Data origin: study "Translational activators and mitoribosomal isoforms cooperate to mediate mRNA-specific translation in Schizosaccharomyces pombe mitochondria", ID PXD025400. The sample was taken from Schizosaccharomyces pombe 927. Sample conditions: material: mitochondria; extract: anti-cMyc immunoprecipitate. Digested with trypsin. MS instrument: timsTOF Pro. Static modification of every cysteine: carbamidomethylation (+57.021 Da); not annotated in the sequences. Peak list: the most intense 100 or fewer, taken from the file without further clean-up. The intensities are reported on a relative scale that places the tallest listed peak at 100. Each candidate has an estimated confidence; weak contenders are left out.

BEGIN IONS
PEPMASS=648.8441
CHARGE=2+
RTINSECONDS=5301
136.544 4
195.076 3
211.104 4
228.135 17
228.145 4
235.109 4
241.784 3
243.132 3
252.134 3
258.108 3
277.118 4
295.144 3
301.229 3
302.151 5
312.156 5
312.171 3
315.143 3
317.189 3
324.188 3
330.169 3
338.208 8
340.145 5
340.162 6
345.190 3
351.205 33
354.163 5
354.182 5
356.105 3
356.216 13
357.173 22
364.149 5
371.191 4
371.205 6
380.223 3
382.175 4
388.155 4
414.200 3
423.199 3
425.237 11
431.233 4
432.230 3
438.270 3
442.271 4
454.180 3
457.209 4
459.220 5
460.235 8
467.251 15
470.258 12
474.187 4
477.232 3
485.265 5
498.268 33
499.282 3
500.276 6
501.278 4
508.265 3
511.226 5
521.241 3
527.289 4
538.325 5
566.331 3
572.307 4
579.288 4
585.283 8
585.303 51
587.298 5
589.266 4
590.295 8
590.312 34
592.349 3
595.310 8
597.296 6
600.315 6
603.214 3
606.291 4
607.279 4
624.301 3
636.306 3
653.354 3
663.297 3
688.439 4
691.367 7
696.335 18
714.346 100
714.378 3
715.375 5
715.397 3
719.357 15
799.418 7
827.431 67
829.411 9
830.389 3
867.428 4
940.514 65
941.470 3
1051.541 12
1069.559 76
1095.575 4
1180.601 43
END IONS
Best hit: VQELLESFFGK (firm, 99%)
Theoretical neutral mass: 1295.6762 Da; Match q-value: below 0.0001; Protein: Endoplasmic reticulum chaperone BiP (bip1, P36604); Position in protein: 376-386; Species: Schizosaccharomyces pombe; Neutral mass: 1295.674 Da; Stretches of unproven order: V1-Q2, F9-K11
Identified fragments: 228.135 is b2, 235.109 is SF internal, 243.132 is EL internal, 258.108 is QE internal, 295.144 is FF internal, 338.208 is ELL-H2O internal, 340.145 is b3-NH3, 351.205 is y3, 356.216 is ELL internal, 357.173 is b3, 364.149 is ESF internal, 371.191 is QEL internal, 382.175 is SFF internal, 470.258 is b4, 477.232 is LESF internal, 498.268 is y4, 585.303 is y5, 590.312 is y10-H2O++, 696.335 is y6-H2O, 714.346 is y6, 799.418 is b7, 827.431 is y7, 940.514 is y8, 1051.541 is y9-H2O, 1069.559 is y9, 1180.601 is y10-NH3